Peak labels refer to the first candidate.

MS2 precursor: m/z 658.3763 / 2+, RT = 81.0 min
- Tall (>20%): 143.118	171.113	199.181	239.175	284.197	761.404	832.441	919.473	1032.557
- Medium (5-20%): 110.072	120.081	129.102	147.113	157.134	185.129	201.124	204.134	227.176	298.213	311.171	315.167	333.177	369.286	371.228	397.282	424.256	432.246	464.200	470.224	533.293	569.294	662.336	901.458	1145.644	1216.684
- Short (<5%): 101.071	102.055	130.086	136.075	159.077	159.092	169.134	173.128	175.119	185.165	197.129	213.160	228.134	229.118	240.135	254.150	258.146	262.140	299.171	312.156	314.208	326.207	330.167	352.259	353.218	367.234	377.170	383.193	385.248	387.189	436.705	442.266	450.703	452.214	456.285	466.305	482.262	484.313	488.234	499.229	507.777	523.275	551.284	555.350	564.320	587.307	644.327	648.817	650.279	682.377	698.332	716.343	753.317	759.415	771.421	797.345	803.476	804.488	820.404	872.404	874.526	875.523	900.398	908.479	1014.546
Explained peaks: 147.11 y1 | 204.13 y2 | 333.18 y3 | 432.25 y4 | 533.29 y5 | 662.34 y6 | 761.40 y7 | 832.44 y8 | 919.47 y9 | 1032.56 y10 | 1145.64 y11 | 1216.68 y12 | 171.11 b2 | 284.20 b3 | 397.28 b4 | 484.31 b5 | 555.35 b6 | 129.10 y1-18 | 130.09 y1-17 | 315.17 y3-18 | 644.33 y6-18 | 901.46 y9-18 | 1014.55 y10-18 | 507.78 y10-18^2+ | 564.32 y11-18^2+ | 466.31 b5-18 | 143.12 a2 | 369.29 a4 | 157.13 AL-28 internal | 159.08 SA internal | 173.13 LS-28 internal | 185.13 AL internal | 199.18 LL-28 internal | 201.12 LS internal | 227.18 LL internal | 229.12 VE internal | 240.14 SAV-18 internal | 258.15 SAV internal | 298.21 ALL internal | 312.16 VET-18 internal | 314.21 LLS internal | 330.17 VET internal | 371.23 LSAV internal | 385.25 ALLS internal | 387.19 SAVE internal | 102.06 immonium E
Top hit: VALLSAVETVEGK
Estimated probability: 0.99
Matched intensity: 75% | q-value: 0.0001 | Observed mass: 1314.738 Da | Residues whose order the peaks leave open: none

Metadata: Biological source: Methylocystis hydrogenophila. Experimental condition: strain: SC2; material: cells. The protease here was trypsin. Instrument of acquisition: Q Exactive.